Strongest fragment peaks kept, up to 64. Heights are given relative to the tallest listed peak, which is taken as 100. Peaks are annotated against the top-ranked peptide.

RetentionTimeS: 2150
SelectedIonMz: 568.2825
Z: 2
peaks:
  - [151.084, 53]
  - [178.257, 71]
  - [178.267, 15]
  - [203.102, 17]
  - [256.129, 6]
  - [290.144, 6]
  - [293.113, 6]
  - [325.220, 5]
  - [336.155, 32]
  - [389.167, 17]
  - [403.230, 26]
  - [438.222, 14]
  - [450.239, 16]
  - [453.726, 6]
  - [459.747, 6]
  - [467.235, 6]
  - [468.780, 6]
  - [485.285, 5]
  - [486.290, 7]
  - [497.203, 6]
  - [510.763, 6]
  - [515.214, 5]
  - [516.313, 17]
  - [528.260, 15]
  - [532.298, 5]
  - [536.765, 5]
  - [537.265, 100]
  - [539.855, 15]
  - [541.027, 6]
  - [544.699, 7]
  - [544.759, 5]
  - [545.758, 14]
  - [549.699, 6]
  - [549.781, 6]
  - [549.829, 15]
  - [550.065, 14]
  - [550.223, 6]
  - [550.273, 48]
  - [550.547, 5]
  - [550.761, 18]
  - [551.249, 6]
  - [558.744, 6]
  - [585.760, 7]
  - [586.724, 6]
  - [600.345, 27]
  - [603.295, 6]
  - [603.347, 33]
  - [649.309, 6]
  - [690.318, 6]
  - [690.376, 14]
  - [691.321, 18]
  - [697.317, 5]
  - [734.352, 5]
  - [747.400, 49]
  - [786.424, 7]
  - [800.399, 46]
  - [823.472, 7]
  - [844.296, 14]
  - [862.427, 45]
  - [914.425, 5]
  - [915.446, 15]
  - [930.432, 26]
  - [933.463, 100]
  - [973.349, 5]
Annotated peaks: 290.144 = y2 +DR | 403.230 = y3 +L | 516.313 = y4 +I | 603.347 = y5 +S | 690.376 = y6 +S | 747.400 = y7 +G | 862.427 = y8 +D | 933.463 = y9 +A | 467.235 = y9++ | 203.102 = b2 +TT | 389.167 = b4 +AD | 915.446 = y9-H2O | 256.129 = b3-H2O | 515.214 = b6-H2O
Interpretation: TTADGSSILDR, 0.99
Elemental formula: C45H78N14O20
Precursor error: -1.1 ppm
Explained intensity: 32%
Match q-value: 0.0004
Taxon: Homo sapiens
Stretches of unproven order: D10-R11

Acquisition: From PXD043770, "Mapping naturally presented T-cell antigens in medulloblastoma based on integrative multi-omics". Species of origin: Homo sapiens. Experimental condition: material: brain tumor tissue; clinical group: medulloblastoma; extract: HLA class I immunoprecipitation (W6/32). Protease digestion: not performed. MS/MS on Orbitrap Fusion Lumos, fragmentation by CID.